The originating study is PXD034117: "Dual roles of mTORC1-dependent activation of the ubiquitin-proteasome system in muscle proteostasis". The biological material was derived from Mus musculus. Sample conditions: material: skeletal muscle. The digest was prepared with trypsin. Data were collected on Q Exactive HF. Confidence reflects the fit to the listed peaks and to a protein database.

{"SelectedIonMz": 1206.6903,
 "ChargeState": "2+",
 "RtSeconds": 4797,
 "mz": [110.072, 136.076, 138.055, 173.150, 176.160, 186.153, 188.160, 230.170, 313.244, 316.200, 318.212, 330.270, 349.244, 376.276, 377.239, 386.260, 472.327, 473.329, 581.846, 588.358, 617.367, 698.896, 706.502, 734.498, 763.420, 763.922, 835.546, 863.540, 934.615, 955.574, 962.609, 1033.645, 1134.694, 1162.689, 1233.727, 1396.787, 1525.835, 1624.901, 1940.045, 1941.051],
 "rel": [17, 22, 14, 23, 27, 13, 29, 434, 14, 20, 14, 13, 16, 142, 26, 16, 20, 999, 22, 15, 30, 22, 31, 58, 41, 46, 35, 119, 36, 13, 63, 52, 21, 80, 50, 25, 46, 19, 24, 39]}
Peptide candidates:
#1 (+229.16)-FK(+229.16)EVAEAYEVLSDPK(+229.16) [0.99]
Mods: a TMT 6/10/11-plex tag on the N-terminus, a TMT 6/10/11-plex tag on K2 and a TMT 6/10/11-plex tag on K15
Formula: C103[13C]12H181N20[15N]3O32
Error: +4.3 ppm
Bonds covered: 13 of 14
Protein: DnaJ homolog subfamily B member 4 (Dnajb4, Q9D832)
Position in protein: 45-59
Residues whose order the peaks leave open: L11-S12
What each peak is:
136.076	immonium Y
230.170	whole tag
349.244	a1
376.276	y1
377.239	b1
473.329	y2
588.358	y3
617.367	b7^2
698.896	b8^2
706.502	a2
734.498	b2
763.420	b9^2
763.922	b9^2 iso1
835.546	a3
863.540	b3
934.615	a4
962.609	b4
1033.645	b5
1134.694	a6
1162.689	b6
1233.727	b7
1396.787	b8
1525.835	b9
1624.901	b10
1940.045	b13
1941.051	b13 iso1